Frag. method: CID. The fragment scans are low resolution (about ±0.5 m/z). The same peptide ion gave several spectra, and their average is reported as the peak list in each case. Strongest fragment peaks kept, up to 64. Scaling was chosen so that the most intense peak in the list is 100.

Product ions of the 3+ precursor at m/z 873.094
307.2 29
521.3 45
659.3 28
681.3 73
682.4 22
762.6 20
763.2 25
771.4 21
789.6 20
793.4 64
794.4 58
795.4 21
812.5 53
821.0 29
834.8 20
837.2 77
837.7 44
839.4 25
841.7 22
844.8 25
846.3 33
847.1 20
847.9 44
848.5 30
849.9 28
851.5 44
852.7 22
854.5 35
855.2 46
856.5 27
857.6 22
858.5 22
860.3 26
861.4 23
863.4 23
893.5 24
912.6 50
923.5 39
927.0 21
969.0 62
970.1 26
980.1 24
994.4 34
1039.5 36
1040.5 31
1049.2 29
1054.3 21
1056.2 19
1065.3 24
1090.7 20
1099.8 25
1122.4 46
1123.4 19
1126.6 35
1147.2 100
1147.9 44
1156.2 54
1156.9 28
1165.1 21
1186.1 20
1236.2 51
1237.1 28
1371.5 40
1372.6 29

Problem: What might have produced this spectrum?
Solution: FVELGLSNYVSWEVAEIC[+57.0215]TLC[+57.0215]K [99%]

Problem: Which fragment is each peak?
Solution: 307.2 [y2], 521.3 [y4], 659.3 [b6], 681.3 [y5], 682.4 [y5 13C], 763.2 [b13^2], 794.4 [y6], 795.4 [y6 13C], 812.5 [b14^2], 847.9 [b15^2], 912.6 [b16^2], 923.5 [y7], 969.0 [b17^2], 980.1 [y16^2], 994.4 [y8], 1049.2 [b18^2], 1056.2 [y18-H2O^2], 1065.3 [y18^2], 1090.7 [b19-H2O^2], 1099.8 [b19^2], 1147.2 [b20-H2O^2], 1156.2 [b20^2], 1186.1 [y20^2]

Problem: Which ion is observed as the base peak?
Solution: Peak at m/z 1147.2, assigned b20-H2O^2: the first 20 residues (FVELGLSNYVSWEVAEICTL), charge 2+ after loss of water.